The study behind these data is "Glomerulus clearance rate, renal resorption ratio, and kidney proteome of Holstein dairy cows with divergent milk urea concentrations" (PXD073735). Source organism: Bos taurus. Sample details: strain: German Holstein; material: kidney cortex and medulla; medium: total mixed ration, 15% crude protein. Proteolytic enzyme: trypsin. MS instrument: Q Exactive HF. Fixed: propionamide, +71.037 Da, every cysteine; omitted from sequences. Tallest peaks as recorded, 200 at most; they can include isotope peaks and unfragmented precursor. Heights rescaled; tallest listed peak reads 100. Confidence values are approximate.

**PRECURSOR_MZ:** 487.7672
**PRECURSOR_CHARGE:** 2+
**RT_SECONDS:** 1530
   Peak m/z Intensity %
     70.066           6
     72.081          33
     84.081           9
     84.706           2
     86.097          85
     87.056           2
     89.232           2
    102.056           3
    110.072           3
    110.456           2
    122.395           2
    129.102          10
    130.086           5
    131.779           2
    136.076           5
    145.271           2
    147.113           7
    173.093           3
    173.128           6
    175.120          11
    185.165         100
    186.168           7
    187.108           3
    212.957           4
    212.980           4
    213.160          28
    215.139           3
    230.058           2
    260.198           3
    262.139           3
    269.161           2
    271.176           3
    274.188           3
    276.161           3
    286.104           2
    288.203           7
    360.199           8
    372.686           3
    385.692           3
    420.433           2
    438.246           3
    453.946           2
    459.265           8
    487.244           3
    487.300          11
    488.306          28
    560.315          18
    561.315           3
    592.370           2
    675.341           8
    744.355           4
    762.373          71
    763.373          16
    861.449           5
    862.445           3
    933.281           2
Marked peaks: 175.120 -> y1, 360.199 -> y3, 459.265 -> y4, 560.315 -> y5, 675.341 -> y6, 762.373 -> y7, 861.449 -> y8, 213.160 -> b2, 744.355 -> y7-H2O, 372.686 -> y7-H2O²⁺, 185.165 -> a2, 187.108 -> internal VS, 72.081 -> imm(V), 86.097 -> imm(L/I), 186.168 -> a2 iso1, 561.315 -> y5 iso1, 763.373 -> y7 iso1, 862.445 -> y8 iso1
Candidates, best first:
* LVSDTVGQR: 0.99
Formula: C40H71N13O15
Monoisotopic mass: 973.5193 Da
Precursor mass error: +0.6 ppm
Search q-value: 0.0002
Residues the ladder does not order: G7-Q8